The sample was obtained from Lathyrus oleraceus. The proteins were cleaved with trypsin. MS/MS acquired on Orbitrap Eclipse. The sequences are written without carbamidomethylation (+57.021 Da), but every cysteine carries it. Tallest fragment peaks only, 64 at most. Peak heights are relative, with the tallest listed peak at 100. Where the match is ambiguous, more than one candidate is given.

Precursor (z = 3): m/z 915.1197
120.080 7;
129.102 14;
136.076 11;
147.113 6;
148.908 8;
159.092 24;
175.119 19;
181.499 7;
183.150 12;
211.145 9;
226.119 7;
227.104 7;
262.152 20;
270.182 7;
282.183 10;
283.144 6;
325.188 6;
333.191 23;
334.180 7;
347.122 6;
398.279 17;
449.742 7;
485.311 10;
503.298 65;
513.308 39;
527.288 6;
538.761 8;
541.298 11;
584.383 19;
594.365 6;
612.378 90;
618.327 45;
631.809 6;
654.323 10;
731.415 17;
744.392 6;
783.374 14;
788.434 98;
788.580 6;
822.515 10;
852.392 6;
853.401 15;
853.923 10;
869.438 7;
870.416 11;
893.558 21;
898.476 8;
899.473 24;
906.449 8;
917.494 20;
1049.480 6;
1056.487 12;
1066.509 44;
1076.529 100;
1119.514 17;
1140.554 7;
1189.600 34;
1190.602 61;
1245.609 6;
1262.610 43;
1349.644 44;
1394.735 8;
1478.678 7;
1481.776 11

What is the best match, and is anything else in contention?
VDKGLVPLAGSNNESWCQGLDGLASR
Confidence in the match: near certain

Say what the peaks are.
159.092 → imm(W)
175.119 → y_1
183.150 → int(PL-28)
211.145 → int(PL)
262.152 → y_2
270.182 → int(GLV)
282.183 → int(PLA)
325.188 → b_3-18
333.191 → y_3
347.122 → int(WC)
398.279 → int(KGLV)
449.742 → y_9-18^2
485.311 → a_5
503.298 → y_5
513.308 → b_5
538.761 → y_10^2
584.383 → a_6
594.365 → b_6-18
612.378 → b_6
618.327 → y_6
631.809 → y_11^2
731.415 → y_7
788.434 → y_8
822.515 → b_8
893.558 → b_9
898.476 → y_9-18
899.473 → y_9-17
1066.509 → y_20^2
1076.529 → y_10
1140.554 → b_22-18^2
1262.610 → y_11
1349.644 → y_12
1394.735 → b_14
1478.678 → y_13
1481.776 → b_15

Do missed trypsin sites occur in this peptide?
1 found, after K3.

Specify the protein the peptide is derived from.
Fructose-bisphosphate aldolase 2, chloroplastic (Q01517, Pisum sativum), residues 99 to 124 (not unique: other genes encoding it, 1).

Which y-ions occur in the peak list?
y1, y2, y3, y5, y6, y7, y8, y10, y11, y12, y13 and y20.

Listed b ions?
b5, b6, b8, b9, b14 and b15.